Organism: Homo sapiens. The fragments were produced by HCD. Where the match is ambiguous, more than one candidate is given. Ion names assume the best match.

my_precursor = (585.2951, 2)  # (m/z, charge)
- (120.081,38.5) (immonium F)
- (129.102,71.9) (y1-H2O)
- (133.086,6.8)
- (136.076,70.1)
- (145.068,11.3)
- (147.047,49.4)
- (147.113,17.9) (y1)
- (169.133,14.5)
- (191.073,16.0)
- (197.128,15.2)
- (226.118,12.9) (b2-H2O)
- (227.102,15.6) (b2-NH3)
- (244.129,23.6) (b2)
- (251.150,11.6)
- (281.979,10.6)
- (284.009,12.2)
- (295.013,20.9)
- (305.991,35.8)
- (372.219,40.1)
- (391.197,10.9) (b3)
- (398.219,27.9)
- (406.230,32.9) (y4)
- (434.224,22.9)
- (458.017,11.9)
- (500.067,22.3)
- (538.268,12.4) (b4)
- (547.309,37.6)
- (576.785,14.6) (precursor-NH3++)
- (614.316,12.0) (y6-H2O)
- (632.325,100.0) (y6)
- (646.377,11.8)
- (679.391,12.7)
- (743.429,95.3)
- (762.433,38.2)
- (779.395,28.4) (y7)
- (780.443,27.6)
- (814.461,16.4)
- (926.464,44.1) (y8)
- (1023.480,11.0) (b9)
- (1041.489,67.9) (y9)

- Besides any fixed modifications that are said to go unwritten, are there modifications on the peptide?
  The answer is no.

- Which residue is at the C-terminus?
  Lysine [K].

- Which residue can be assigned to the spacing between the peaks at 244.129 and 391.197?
  Delta = 147.068; match: phenylalanine (F) (residue mass 147.068).

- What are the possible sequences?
  - KDFFPETGTK: 99%

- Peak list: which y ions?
  y1, y4, y6, y7, y8 and y9.

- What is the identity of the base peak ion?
  Ion y6 is the peak at m/z 632.325: the last 6 residues (PETGTK), charge 1+.